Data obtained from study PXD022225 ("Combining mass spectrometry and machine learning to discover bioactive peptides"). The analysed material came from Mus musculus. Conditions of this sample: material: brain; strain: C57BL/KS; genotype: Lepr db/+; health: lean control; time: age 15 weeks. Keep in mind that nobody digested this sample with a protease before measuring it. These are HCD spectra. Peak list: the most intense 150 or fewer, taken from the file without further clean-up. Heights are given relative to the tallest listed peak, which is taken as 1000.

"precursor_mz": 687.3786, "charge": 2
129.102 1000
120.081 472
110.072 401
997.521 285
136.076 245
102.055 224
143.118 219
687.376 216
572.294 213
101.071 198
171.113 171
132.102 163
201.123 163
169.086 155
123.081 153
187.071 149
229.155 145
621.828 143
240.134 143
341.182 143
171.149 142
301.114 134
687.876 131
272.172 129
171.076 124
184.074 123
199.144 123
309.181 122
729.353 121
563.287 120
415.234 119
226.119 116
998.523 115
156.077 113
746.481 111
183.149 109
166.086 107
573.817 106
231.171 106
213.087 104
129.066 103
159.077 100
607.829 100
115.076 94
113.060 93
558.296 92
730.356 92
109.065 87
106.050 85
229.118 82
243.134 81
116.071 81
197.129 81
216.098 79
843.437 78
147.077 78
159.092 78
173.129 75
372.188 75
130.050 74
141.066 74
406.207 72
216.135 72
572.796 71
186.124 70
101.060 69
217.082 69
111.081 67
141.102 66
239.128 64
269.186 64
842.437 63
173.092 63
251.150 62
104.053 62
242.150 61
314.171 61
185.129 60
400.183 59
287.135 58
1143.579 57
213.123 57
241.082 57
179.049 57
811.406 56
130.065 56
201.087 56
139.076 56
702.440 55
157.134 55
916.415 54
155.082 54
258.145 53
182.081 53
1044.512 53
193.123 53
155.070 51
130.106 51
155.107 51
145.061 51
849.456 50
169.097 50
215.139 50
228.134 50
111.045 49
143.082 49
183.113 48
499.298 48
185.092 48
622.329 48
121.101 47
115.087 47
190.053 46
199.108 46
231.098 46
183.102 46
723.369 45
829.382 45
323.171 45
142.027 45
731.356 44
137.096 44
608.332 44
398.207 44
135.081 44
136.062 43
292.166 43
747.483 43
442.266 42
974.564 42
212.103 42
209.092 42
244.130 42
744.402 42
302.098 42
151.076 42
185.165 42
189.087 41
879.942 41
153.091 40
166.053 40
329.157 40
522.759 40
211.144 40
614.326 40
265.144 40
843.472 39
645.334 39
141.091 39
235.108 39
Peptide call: ADNVKDWSKVVL 90%
Monoisotopic mass: 1372.7351 Da
Error: +5.5 ppm
Matched intensity: 15%
Backbone bonds with an ion: 8 of 11
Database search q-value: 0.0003
Source protein: Triosephosphate isomerase (Tpi1, P17751)
Location: 152-163
Observed mass: 1372.743 Da
Fragment assignments: y1 +L = 132.102 | y2 +V = 231.171 | y8 = 974.564 | b2 +AD = 187.071 | b3 +N = 301.114 | b4 +V = 400.183 | b7 +KDW = 829.382 | b8 +S = 916.415 | b9 +K = 1044.512 | b9^2+ = 522.759 | b10 +V = 1143.579 | b10^2+ = 572.294 | b11^2+ +V = 621.828 | b10-H2O^2+ = 563.287 | a2 = 159.077 | a4 = 372.188 | precursor^2+ = 687.376 | Imm-W = 159.092 | b10^2+ isotope = 572.796 | b11^2+ isotope = 622.329 | precursor^2+ isotope = 687.876